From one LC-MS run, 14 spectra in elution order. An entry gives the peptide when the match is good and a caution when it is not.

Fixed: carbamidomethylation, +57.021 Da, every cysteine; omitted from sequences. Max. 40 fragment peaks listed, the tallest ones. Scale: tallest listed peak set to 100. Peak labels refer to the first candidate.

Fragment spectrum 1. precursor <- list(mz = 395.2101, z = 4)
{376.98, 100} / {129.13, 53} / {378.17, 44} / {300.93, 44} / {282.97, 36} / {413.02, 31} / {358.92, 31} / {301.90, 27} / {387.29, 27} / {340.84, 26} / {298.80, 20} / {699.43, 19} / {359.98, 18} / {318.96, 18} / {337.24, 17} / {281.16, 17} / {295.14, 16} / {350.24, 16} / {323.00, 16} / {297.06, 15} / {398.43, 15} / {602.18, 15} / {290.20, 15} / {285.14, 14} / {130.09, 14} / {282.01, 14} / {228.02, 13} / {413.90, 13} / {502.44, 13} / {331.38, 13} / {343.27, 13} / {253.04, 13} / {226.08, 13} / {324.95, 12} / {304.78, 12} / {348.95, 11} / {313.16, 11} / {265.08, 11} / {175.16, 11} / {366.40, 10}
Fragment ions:
ion	m/z
y1	175.16
b3-H3PO4	285.14
y2	290.20
y3	387.29
y5	602.18
y6	699.43
Interpretation: KSS[+79.9663]PATKVPSKPDR (0.75) / KS[+79.9663]SPATKVPSKPDR (0.15) / KSSPAT[+79.9663]KVPSKPDR (0.10)

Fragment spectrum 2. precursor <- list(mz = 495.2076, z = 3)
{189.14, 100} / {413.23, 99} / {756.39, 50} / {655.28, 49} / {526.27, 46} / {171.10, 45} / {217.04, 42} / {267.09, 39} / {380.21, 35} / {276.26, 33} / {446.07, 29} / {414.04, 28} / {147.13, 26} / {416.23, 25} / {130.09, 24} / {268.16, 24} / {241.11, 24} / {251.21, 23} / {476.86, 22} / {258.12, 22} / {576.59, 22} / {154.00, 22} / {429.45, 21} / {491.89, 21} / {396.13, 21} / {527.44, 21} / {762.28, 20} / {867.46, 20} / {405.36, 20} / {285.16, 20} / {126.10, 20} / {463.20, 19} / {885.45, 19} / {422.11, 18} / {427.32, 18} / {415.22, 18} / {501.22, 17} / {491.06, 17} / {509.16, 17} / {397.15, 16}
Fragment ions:
ion	m/z
y1-NH3	130.09
y1	147.13
a2	189.14
b2	217.04
y2-H2O	258.12
y2	276.26
y3	413.23
y3 M+1	414.04
b5-H3PO4	501.22
y4	526.27
y4 M+1	527.44
y5	655.28
y6	756.39
y7-H2O	867.46
y7	885.45
Interpretation: SES[+79.9663]TNETEIHEK (0.60) / SEST[+79.9663]NETEIHEK (0.35)

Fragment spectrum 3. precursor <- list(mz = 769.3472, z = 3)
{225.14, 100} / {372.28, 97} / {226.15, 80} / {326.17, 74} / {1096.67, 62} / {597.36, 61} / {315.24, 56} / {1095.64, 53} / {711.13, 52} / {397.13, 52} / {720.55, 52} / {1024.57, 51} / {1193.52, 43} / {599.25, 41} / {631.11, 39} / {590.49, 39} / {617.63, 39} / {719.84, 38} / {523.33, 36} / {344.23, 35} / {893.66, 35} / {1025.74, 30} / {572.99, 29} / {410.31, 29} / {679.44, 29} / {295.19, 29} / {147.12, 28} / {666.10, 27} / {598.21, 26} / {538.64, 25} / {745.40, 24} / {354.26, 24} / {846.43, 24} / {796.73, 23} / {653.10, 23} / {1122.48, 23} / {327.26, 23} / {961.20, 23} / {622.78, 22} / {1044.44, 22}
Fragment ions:
ion	m/z
y1	147.12
y3	315.24
b4	410.31
b5	523.33
y6	617.63
b7-H3PO4	679.44
y7	745.40
b16-H3PO4++	796.73
y8	846.43
Interpretation: SNAHLSS[+79.9663]PTNGAENTQSNTPAK (0.65) / SNAHLS[+79.9663]SPTNGAENTQSNTPAK (0.20)

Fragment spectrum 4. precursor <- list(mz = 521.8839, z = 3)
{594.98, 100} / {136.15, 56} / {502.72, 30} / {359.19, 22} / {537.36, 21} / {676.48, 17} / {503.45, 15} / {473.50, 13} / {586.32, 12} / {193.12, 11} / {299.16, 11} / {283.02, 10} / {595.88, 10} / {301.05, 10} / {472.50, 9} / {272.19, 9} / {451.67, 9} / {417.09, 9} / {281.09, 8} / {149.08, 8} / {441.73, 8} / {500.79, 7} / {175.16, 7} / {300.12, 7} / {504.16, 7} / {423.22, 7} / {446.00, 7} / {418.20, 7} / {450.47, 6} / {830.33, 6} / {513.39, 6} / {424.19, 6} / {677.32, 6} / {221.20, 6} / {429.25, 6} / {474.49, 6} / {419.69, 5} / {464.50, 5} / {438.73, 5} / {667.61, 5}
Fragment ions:
ion	m/z
Y immonium	136.15
y1	175.16
y2	272.19
y3	359.19
b9++	464.50
y9++	502.72
y10++	586.32
Interpretation: GGYDS[+79.9663]PRGGYDSPR (0.98)
Theoretical neutral mass: 1562.6151 Da
Bond coverage: 6 of 13

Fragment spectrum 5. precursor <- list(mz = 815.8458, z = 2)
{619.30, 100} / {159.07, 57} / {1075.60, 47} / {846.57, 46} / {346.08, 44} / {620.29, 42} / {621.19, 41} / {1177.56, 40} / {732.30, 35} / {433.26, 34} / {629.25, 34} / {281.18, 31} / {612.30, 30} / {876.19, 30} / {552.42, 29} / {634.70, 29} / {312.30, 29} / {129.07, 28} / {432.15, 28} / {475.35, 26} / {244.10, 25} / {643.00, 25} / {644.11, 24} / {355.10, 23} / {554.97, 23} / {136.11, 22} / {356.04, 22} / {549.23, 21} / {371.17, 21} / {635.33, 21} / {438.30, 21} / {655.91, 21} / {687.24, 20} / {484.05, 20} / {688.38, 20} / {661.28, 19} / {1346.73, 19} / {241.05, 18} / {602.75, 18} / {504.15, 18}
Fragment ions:
ion	m/z
y3	346.08
y4	433.26
y6	619.30
y6 M+1	620.29
b7-H3PO4	687.24
y7	732.30
y8	846.57
y10	1075.60
y13-H2O	1346.73
Interpretation: S[+79.9663]VSTTNDNIGESGNR (0.40) / SVS[+79.9663]TTNDNIGESGNR (0.30) / SVST[+79.9663]TNDNIGESGNR (0.10) / SVSTT[+79.9663]NDNIGESGNR (0.10)

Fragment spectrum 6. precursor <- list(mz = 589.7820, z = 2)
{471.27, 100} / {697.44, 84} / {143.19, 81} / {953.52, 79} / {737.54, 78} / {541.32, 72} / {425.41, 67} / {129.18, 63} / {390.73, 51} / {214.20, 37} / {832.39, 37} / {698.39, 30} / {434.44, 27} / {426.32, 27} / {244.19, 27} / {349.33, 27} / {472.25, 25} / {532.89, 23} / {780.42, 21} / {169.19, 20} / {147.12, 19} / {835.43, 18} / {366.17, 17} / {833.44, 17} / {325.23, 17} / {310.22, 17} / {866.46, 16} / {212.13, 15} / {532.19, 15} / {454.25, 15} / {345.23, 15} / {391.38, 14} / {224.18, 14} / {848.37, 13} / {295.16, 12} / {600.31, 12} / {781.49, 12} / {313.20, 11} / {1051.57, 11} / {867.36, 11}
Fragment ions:
ion	m/z
y1-H2O	129.18
b2	143.19
y1	147.12
b3	214.20
y6++	349.33
y7-H3PO4++	390.73
y8-H3PO4++	434.44
a5 or y4-NH3	454.25
y4	471.27
y4 M+1	472.25
y5	600.31
y6	697.44
y6 M+1	698.39
y7-H3PO4	780.42
y7-H3PO4 M+1	781.49
Interpretation: AAAST[+79.9663]PEPNLK (0.95)
Theoretical neutral mass: 1177.5380 Da
Bond coverage: 6 of 10

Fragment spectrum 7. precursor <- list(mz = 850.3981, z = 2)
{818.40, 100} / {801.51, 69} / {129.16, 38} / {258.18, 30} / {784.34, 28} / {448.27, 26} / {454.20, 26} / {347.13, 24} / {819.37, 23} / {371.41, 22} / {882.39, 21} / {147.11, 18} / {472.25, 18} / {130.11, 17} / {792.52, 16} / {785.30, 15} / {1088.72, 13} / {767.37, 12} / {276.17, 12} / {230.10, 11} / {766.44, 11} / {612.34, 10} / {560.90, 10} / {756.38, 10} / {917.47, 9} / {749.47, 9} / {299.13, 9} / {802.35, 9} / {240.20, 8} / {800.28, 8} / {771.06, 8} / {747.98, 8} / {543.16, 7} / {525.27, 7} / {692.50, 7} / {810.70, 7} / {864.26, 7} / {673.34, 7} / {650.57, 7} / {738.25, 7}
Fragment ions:
ion	m/z
y1-H2O	129.16
y1	147.11
b2	230.10
y2-H2O	258.18
y2	276.17
y3	347.13
y4	448.27
b5	612.34
b8-H3PO4	784.34
b8-H3PO4 M+1	785.30
precursor-H3PO4++	801.51
y7	818.40
y7 M+1	819.37
b8-H2O	864.26
b8	882.39
y8	917.47
y10	1088.72
Interpretation: KTNS[+79.9663]TGNVPCLTAEK (0.55) / KTNST[+79.9663]GNVPCLTAEK (0.30) / KT[+79.9663]NSTGNVPCLTAEK (0.10)

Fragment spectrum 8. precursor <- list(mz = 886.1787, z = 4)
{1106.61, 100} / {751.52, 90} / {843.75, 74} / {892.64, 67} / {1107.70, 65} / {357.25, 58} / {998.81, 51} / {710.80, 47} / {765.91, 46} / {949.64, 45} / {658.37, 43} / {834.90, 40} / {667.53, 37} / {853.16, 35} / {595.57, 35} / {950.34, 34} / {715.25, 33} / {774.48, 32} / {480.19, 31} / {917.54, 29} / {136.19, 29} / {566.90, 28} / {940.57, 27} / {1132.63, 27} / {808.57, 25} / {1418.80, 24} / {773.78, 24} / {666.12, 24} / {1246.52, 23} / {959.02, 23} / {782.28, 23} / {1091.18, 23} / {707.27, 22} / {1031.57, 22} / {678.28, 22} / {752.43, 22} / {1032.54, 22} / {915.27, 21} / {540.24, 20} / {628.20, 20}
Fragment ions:
ion	m/z
b3	357.25
b11++	566.90
y17+++	666.12
b13++	667.53
y13-H3PO4++	751.52
b15++	773.78
y6	782.28
y15++	892.64
b9	917.54
y16++	950.34
y17++	998.81
b10	1031.57
y9	1106.61
y9 M+1	1107.70
b11	1132.63
b12	1246.52
y12	1418.80
Interpretation: RSLPSSSTTNTNSNVPDPST[+79.9663]PSKPNLEVNHQR (0.75) / RSLPSSSTTNTNSNVPDPSTPS[+79.9663]KPNLEVNHQR (0.15) / RSLPSSSTTNTNSNVPDPS[+79.9663]TPSKPNLEVNHQR (0.10)

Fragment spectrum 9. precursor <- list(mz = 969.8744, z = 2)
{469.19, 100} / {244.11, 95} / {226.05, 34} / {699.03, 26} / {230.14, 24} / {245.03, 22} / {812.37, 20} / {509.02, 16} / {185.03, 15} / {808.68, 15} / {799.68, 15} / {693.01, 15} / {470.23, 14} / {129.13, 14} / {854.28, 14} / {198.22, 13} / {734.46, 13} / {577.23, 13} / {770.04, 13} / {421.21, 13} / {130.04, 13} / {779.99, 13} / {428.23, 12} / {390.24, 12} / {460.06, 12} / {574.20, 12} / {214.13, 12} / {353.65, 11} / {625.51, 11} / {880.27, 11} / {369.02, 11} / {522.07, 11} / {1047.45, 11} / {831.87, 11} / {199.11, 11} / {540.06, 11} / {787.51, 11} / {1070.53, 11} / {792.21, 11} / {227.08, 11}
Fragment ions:
ion	m/z
y1-H2O	129.13
y2-H2O	226.05
b2	230.14
y2	244.11
y4	469.19
y4 M+1	470.23
b5	574.20
y10-H3PO4++	577.23
y7	812.37
y9	1070.53
Interpretation: DNNDDNT[+79.9663]EELDDPQPK (0.99)
Theoretical neutral mass: 1937.7164 Da
Bond coverage: 6 of 15
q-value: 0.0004

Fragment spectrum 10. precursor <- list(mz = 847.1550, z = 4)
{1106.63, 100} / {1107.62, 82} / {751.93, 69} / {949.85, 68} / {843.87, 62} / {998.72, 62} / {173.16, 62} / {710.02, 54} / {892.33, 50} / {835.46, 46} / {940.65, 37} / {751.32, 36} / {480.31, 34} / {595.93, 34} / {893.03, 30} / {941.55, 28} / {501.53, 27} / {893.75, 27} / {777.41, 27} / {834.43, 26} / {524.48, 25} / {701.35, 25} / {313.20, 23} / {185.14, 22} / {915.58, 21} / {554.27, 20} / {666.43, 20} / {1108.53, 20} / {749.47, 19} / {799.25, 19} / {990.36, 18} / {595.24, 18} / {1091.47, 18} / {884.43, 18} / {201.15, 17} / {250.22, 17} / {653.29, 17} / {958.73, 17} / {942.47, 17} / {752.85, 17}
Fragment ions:
ion	m/z
a2	173.16
b2	201.15
y4	554.27
y5	653.29
y17+++ or y18-H3PO4+++	666.43
y12++	710.02
y14++ or y15-H3PO4++	843.87
y15++	892.33
b18++	893.75
y16++	949.85
y17++	998.72
b22-H3PO4++	1091.47
y9	1106.63
y9 M+1	1107.62
Interpretation: SLPSSSTTNTNSNVPDPST[+79.9663]PSKPNLEVNHQR (0.65) / SLPSSSTTNTNSNVPDPSTPS[+79.9663]KPNLEVNHQR (0.20)

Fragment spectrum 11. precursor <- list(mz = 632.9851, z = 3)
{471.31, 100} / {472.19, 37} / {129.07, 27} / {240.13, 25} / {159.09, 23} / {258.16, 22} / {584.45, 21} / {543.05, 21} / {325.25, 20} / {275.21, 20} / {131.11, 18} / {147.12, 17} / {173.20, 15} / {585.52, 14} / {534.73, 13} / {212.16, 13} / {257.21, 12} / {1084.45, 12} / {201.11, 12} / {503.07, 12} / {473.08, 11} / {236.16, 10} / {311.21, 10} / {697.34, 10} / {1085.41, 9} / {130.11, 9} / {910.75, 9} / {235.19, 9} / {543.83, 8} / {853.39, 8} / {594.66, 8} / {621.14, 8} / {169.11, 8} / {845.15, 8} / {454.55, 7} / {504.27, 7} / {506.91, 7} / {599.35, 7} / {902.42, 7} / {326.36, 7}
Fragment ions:
ion	m/z
y1-H2O	129.07
a2	131.11
y1	147.12
b2	159.09
y4++	236.16
y2-H2O	257.21
y2-NH3	258.16
y2	275.21
b6++	311.21
y4	471.31
y4 M+1	472.19
b10-H2O++	534.73
y5	584.45
y6	697.34
Interpretation: SAEPHVNSS[+79.9663]PNLIPVQK (0.70) / SAEPHVNS[+79.9663]SPNLIPVQK (0.30)

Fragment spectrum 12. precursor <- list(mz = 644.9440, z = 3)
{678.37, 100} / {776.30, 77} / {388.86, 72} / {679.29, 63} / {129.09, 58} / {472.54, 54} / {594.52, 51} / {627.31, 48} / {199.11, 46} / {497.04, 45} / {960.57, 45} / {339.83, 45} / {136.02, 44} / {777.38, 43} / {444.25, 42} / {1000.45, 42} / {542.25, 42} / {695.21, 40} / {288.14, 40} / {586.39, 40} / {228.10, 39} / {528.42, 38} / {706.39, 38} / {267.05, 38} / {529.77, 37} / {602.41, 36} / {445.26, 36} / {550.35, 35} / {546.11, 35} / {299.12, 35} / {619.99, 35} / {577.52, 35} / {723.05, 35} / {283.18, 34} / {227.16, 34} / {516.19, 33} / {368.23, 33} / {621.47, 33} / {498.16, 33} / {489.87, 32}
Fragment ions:
ion	m/z
a3	368.23
y4-H3PO4	444.25
b9++	529.77
y4	542.25
y6-H3PO4	678.37
y6	776.30
y6 M+1	777.38
Interpretation: NS[+79.9663]NNSFLNSVPHSVT[+79.9663]R (0.55) / NSNNS[+79.9663]FLNSVPHSVT[+79.9663]R (0.20) / NS[+79.9663]NNSFLNSVPHS[+79.9663]VTR (0.10)

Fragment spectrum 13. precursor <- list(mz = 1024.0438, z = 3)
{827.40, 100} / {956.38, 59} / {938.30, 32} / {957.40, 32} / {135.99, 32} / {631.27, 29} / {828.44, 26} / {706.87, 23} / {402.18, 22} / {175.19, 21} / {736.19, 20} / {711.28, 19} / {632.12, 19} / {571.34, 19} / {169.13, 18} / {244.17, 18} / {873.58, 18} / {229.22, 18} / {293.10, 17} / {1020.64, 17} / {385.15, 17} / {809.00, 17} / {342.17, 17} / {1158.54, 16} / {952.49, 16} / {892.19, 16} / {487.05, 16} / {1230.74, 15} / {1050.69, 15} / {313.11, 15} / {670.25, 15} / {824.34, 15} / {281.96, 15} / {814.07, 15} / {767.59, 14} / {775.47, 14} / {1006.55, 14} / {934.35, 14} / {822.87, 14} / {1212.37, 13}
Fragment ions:
ion	m/z
Y immonium	135.99
y1	175.19
y3-NH3	385.15
y3	402.18
y5	631.27
y7	827.40
y7 M+1	828.44
y8	956.38
y8 M+1	957.40
Interpretation: NNDDDDDDSYDEY[+79.9663]EDDVEPVNDLNR (0.40) / NNDDDDDDS[+79.9663]YDEYEDDVEPVNDLNR (0.30) / NNDDDDDDSY[+79.9663]DEYEDDVEPVNDLNR (0.20)

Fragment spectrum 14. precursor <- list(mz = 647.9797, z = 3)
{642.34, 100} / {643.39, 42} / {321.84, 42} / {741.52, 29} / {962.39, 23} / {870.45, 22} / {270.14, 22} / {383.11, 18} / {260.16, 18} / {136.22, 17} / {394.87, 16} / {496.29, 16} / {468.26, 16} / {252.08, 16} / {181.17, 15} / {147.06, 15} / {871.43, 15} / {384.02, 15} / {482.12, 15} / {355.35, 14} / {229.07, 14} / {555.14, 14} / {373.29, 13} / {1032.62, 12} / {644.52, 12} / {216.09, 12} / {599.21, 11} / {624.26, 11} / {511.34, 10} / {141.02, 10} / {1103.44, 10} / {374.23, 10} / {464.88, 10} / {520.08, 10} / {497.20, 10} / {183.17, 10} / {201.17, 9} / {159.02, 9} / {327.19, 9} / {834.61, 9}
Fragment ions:
ion	m/z
b2-H2O	141.02
y1	147.06
b2	159.02
y2	260.16
b3-NH3	270.14
y6++	321.84
y3	373.29
y6	642.34
y6 M+1	643.39
y7 or y13++	741.52
y8	870.45
y8 M+1	871.43
b11-H3PO4	1103.44
Interpretation: ASQSSDSES[+79.9663]IEVPTAILK (0.30) / ASQSS[+79.9663]DSESIEVPTAILK (0.25) / ASQSSDS[+79.9663]ESIEVPTAILK (0.25) / ASQS[+79.9663]SDSESIEVPTAILK (0.10)

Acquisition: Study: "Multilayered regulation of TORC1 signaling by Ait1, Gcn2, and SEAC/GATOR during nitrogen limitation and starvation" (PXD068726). Sample source (organism): Saccharomyces cerevisiae. Digestion protease: trypsin. Note that the instrument was Orbitrap Fusion Lumos. Low-resolution MS/MS; allow 0.5 m/z on fragment masses.